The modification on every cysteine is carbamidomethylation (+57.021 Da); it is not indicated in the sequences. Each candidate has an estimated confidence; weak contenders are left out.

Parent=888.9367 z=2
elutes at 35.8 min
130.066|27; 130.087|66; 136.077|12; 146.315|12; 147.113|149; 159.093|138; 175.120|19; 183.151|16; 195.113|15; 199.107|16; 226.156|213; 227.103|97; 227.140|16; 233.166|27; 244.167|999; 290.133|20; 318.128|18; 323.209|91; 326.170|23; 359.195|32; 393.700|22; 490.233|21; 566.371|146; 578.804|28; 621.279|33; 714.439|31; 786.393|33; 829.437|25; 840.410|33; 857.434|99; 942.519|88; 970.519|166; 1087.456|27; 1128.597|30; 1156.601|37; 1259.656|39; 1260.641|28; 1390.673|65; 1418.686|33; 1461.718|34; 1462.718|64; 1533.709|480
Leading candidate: (+26)-RM(ox)NTLQAIWMMDPK
Chance of being right: 0.75
Observed mass: 1775.859 Da
Interpreted peaks: y1-NH3 = 130.087, y1 = 147.113, immonium W = 159.093, y2-H2O = 226.156, y2-NH3 = 227.140, y2 = 244.167, int WM-CO = 290.133, int WM = 318.128, y3 = 359.195, y4 = 490.233, b9++ = 578.804, y5 = 621.279, b6 = 786.393, a7 = 829.437, b7-NH3 = 840.410, b7 = 857.434, a8 = 942.519, b8 = 970.519, a9 = 1128.597, b9 = 1156.601, b11 = 1418.686, b12 = 1533.709

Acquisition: The sample material stems from Homo sapiens. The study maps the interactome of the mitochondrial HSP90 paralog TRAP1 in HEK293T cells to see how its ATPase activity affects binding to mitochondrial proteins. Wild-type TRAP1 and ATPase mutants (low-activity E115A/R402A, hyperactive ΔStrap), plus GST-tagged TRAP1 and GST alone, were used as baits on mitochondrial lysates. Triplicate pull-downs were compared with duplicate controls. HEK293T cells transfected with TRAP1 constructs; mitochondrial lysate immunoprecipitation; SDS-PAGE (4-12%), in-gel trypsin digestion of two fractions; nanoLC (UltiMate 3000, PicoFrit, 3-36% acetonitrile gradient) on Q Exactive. The sample: strain: HEK293T; material: mitochondrial lysate pull-down; treatment: bait: TRAP1 ΔStrap (hyperactive ATPase). Digestion was done with trypsin. How were the spectra acquired? On Q Exactive, using HCD.